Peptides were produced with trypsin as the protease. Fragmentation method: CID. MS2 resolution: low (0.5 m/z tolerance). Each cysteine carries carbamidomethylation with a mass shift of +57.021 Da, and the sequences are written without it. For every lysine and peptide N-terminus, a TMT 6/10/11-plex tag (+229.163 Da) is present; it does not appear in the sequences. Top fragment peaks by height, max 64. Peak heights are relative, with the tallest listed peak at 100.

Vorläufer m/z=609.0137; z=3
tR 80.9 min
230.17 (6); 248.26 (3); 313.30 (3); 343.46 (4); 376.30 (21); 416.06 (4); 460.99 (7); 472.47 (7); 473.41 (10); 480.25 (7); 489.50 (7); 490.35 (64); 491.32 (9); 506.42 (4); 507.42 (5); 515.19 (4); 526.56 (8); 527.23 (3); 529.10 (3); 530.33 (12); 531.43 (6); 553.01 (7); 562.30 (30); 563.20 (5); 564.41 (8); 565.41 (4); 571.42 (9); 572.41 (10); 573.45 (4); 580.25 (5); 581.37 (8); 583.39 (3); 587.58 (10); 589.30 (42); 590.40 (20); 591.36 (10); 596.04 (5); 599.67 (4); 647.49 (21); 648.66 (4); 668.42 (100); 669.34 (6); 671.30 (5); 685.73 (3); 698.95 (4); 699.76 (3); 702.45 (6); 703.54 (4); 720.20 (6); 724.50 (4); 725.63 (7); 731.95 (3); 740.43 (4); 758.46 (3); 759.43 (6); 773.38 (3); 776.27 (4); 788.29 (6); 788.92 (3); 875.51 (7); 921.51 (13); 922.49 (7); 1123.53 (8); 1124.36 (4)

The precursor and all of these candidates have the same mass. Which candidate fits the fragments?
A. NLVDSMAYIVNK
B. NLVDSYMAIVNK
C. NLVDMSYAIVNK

Answer: B
Compare the matched b and y ions: 7 for A, 9 for B and 7 for C.

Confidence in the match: 0.99
Explained peaks:
mz,ion
376.30,y1
490.35,y2
491.32,y2 M+1
562.30,b8++
571.42,y3-H2O
572.41,y3-NH3
573.45,y3-NH3 M+1
589.30,y3
590.40,y3 M+1
668.42,b10++
702.45,y4
740.43,b5-H2O
758.46,b5
921.51,b6
922.49,b6 M+1
1123.53,b8
1124.36,b8 M+1